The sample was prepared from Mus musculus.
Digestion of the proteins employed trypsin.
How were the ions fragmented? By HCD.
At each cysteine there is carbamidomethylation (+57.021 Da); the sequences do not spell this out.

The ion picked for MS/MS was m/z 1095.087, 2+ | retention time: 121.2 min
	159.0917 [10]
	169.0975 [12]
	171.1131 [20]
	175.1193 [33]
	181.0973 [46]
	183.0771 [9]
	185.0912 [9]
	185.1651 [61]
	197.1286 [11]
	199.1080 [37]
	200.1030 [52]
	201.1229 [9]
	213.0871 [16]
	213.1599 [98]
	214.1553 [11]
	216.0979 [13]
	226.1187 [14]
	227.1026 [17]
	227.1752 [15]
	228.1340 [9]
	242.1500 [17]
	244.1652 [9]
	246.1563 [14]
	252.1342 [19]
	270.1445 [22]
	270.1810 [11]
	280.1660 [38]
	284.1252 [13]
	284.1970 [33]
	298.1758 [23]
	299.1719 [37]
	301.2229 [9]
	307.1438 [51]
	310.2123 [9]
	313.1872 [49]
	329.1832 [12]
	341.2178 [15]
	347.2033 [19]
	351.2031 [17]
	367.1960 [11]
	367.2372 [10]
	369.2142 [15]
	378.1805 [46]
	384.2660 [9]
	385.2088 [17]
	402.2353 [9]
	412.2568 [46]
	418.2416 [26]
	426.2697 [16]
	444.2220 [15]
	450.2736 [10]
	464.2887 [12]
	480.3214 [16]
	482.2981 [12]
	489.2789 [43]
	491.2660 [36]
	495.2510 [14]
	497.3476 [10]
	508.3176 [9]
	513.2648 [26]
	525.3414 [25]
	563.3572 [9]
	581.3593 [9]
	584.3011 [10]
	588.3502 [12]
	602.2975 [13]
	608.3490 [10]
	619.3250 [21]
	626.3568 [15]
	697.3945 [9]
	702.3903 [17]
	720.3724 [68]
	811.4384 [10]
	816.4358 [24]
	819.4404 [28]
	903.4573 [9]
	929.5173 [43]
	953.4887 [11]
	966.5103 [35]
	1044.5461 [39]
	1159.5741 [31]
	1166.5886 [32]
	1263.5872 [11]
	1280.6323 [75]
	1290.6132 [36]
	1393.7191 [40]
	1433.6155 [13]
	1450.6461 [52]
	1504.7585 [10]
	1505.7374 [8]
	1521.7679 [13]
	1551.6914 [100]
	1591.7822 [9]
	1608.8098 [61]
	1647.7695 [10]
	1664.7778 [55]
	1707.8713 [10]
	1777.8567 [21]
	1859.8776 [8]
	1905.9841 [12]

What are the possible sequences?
{"IVAPTVSQINAEFVTQLACK": "99%"}

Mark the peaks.
- y2, 307.14
- y3, 378.18
- y4, 491.27
- y5, 619.33
- y6, 720.37
- y7, 819.44
- y8, 966.51
- y10, 1166.59
- y11, 1280.63
- y12, 1393.72
- y13, 1521.77
- y14, 1608.81
- y15, 1707.87
- y17, 1905.98
- y17^2+, 953.49
- b2, 213.16
- b3, 284.20
- b5, 482.30
- y5-NH3, 602.30
- y13-NH3, 1504.76
- y14-NH3, 1591.78
- b5-H2O, 464.29
- b6-H2O, 563.36
- a2, 185.17
- internal-APT-H2O, 252.13
- internal-APT, 270.14
- internal-PTV-H2O, 280.17
- internal-PTV, 298.18
- internal-INA, 299.17
- internal-QLA, 313.19
- internal-SQI, 329.18
- internal-VAPT, 369.21
- internal-PTVS, 385.21
- internal-PTVSQ, 513.26

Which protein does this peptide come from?
RNA helicase aquarius (Aqr, Q8CFQ3), residues 10 to 29.

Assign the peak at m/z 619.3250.
The ion y5 accounts for m/z 619.3250: the last 5 residues (QLACK), charge 1+.